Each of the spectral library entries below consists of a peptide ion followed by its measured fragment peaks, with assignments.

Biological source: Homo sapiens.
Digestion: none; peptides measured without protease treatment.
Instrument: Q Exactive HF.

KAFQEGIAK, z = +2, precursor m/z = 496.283
- 70.066;52
- 83.672;51
- 83.678;28
- 84.045;14 = immonium E-H2O
- 84.081;575 = immonium K-NH3
- 85.065;14
- 86.097;120 = immonium L/I
- 87.045;37
- 101.108;50 = a1
- 110.072;28
- 120.081;16 = immonium F
- 129.102;520 = y1-H2O
- 130.086;78 = y1-NH3
- 130.738;87
- 130.752;19
- 136.076;53
- 143.118;52
- 143.155;54
- 147.113;208 = y1
- 155.118;47
- 159.113;33
- 182.129;14 = b2-H2O
- 183.113;37 = b2-NH3
- 200.139;75 = b2
- 218.150;149 = y2
- 221.060;17
- 223.003;13
- 239.089;47
- 253.104;29
- 276.135;16
- 281.027;16
- 281.099;38
- 347.171;16 = internal AFQ
- 347.208;15 = b3
- 359.198;47
- 388.254;70 = y4
- 391.977;52
- 409.987;18
- 450.242;13
- 451.153;35
- 451.188;15
- 460.001;14
- 478.014;89
- 478.196;95
- 478.230;15
- 517.298;76 = y5
- 522.948;18
- 533.236;14
- 547.285;14
- 565.044;20
- 628.332;21 = y6-NH3
- 645.357;51 = y6
- 646.317;13
- 661.331;57 = b6
- 719.385;16
- 746.423;14 = a7
- 774.412;61 = b7
- 792.425;273 = y7
- 845.453;60 = b8
- 847.445;13
- 863.463;306 = y8
- 965.345;15
- 974.527;293
- 991.554;1000 = parent
Confidence: confident

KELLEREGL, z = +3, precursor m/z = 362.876
- 83.683;71
- 84.045;238 = immonium E-H2O
- 84.081;336 = immonium K-NH3
- 86.097;1000 = immonium L/I
- 101.071;73
- 101.108;32 = a1
- 102.055;95 = immonium E
- 104.053;32
- 106.050;37
- 123.081;37
- 129.102;171
- 130.747;31
- 130.760;103
- 130.772;25
- 132.102;123 = y1
- 136.076;32
- 143.118;59
- 186.124;48
- 189.124;44 = y2
- 197.165;70
- 219.136;42
- 240.134;71 = b2-H2O
- 241.118;21 = b2-NH3
- 258.145;53 = b2
- 269.124;35
- 275.127;56
- 286.151;216
- 288.203;35
- 303.122;48
- 305.100;21
- 317.137;55
- 319.059;35
- 327.122;22
- 345.096;37
- 345.133;125
- 345.224;36
- 350.873;39
- 353.218;97 = b3-H2O
- 371.227;263 = b3
- 380.153;45
- 387.271;155
- 399.235;166
- 416.262;112
- 454.203;42
- 458.307;102
- 472.215;48 = internal EREG
- 474.268;143 = y4
- 478.264;73 = b8++
- 484.315;21 = b4
- 527.293;45
- 559.356;112
- 567.287;56
- 585.298;264 = y5-H2O
- 596.235;64
- 603.310;353 = y5
- 640.262;36
- 641.361;22
- 652.378;22
- 670.387;27
- 698.383;84 = y6-H2O
- 803.324;116
- 827.428;52
- 910.496;87
- 937.501;39
Confidence: confident

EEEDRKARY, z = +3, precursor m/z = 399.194
- 84.045;336 = immonium E-H2O
- 84.081;59 = immonium K-NH3
- 87.044;41
- 102.055;177 = a1
- 110.071;14
- 129.066;39
- 129.102;73
- 130.050;28
- 130.721;30
- 130.733;70
- 130.748;40
- 136.076;70 = immonium Y
- 158.118;27
- 166.321;14
- 166.337;79
- 167.081;37
- 195.076;150
- 197.117;66
- 210.939;36
- 213.087;86
- 214.144;404
- 214.155;14
- 226.107;50
- 229.065;14
- 231.097;17 = a2
- 241.082;105 = b2-H2O
- 258.170;132
- 285.090;14
- 307.162;42
- 309.040;18
- 312.120;107
- 323.193;55
- 327.102;15
- 332.832;31
- 335.107;31
- 338.136;239
- 338.698;35 = y5-NH3++
- 350.176;46
- 353.117;32
- 355.162;62
- 381.114;51
- 381.178;386
- 409.219;94 = y3
- 434.220;15
- 452.233;21
- 530.350;116
- 537.316;45 = y4
- 538.761;19
- 627.392;29
- 693.414;534 = y5
- 756.408;94
- 774.422;142
- 808.440;497 = y6
- 885.450;86
- 902.456;66
- 919.471;316 = y7-H2O
- 937.483;657 = y7
- 1014.490;357 = b8
- 1030.503;89
- 1048.516;179 = y8-H2O
- 1066.524;304 = y8
- 1159.547;215
- 1160.527;32
- 1177.557;1000
Confidence: confident